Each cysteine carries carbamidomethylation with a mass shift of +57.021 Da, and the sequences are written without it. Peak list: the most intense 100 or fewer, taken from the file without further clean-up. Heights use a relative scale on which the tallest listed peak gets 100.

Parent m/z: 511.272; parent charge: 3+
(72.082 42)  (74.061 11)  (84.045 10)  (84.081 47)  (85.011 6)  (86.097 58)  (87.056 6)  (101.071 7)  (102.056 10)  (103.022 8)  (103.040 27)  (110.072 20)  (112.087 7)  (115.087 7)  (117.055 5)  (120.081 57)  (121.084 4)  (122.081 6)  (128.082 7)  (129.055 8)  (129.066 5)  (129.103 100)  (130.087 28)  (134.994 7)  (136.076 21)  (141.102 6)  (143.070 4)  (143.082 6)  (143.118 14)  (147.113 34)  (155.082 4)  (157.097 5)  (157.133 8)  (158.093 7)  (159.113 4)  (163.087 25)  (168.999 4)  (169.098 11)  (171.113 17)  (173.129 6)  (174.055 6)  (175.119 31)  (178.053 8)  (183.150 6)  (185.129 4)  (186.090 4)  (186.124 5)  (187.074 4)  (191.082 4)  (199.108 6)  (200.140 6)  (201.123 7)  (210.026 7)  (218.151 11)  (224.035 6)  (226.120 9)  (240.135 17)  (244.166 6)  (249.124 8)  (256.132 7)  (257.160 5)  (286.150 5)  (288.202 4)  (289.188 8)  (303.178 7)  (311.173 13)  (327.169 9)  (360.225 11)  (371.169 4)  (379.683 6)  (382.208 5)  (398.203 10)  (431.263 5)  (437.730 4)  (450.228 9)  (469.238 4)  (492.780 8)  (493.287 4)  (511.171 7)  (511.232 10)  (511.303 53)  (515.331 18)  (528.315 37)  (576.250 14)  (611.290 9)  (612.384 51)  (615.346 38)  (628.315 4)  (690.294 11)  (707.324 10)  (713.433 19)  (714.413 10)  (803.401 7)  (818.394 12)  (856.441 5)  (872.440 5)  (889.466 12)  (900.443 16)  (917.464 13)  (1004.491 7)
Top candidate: (+43.01)-FNRDNKVSPAAAAK [0.85] or none of these [0.15]
Molecular formula: C65H106N22O21 | Theoretical neutral mass: 1530.7903 Da | Bond coverage: 11 of 13 | Protein: Small ribosomal subunit protein eS26B (RPS26B, P39939) | Residues: 103-116 | Protein's organism: Saccharomyces cerevisiae | Observed mass: 1530.794 Da | Residues whose order the peaks leave open: N2-D4
Ions assigned:
mz,ion
72.082,immonium V
74.061,y1²⁺
84.081,immonium K-NH3
87.056,immonium N
112.087,immonium R-NH3
120.081,immonium F
121.084,immonium F iso1
129.103,y1-H2O
130.087,y1-NH3
147.113,y1
163.087,a1
191.082,b1
200.140,y2-H2O
201.123,y2-NH3
218.151,y2
240.135,int. PAA
256.132,int. SPA
289.188,y3
311.173,int. PAAA
327.169,int. SPAA
360.225,y4
382.208,int. PAAAA
431.263,y5
450.228,b7-H2O²⁺
528.315,y6
576.250,b4
615.346,y7
690.294,b5
714.413,y8
818.394,b6
889.466,a7
900.443,b7-NH3
917.464,b7
1004.491,b8

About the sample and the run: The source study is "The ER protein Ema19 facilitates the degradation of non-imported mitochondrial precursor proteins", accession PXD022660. Organisms in this study: Chlamydomonas reinhardtii and Saccharomyces cerevisiae. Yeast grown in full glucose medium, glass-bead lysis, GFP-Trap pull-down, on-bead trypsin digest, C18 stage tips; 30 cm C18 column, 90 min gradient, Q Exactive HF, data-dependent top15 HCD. Conditions of this sample: material: cell lysate; medium: full medium with 2% glucose; extract: GFP-Trap co-immunoprecipitation, on-bead tryptic digest. Protease used: trypsin. These spectra were measured on Q Exactive HF. Where isotope peaks gave a fragment's charge, it was converted to its singly charged m/z.